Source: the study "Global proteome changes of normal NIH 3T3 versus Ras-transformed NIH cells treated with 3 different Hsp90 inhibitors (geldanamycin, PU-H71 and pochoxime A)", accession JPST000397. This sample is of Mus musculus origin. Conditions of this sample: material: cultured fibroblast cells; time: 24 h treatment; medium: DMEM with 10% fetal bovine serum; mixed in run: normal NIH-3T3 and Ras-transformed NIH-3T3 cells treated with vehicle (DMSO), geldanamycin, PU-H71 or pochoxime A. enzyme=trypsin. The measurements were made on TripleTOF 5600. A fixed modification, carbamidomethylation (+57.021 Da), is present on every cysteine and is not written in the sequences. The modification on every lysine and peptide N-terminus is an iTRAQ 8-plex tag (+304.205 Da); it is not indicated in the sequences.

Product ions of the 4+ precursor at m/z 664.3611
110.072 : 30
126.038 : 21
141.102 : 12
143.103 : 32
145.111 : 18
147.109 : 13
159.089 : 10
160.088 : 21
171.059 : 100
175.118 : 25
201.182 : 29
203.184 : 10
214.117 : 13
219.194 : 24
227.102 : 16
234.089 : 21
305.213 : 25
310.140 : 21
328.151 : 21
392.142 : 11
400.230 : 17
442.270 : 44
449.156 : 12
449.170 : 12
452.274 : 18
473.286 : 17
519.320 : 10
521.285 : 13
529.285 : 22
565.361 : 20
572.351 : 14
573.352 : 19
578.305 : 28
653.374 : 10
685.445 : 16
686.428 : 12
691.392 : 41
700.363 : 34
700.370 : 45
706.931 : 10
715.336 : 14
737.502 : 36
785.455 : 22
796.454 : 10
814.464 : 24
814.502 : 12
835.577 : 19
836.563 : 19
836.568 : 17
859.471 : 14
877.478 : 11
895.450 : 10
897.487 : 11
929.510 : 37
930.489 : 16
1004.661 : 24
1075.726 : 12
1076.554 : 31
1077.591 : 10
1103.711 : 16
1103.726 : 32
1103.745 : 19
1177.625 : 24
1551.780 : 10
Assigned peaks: 691.392: b4; 578.305: b3; 305.213: intact tag; 175.118: y1; 400.230: y3; 859.471: b6-H2O; 715.336: y6; 521.285: b2; 877.478: b6; 1551.780: y11
Best candidate: TDGLVSLLTTSKDADEPQR
Conf.: 90%
Mods: only the fixed ones | Formula: C99[13C]14H192N30[15N]2O40 | Calculated monoisotopic mass: 2653.4384 Da | Precursor error: -8.7 ppm | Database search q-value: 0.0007 | Species: Mus musculus | Stretches of unproven order: T1-D2, V5-S6, T9-D13, A14-E16, P17-Q18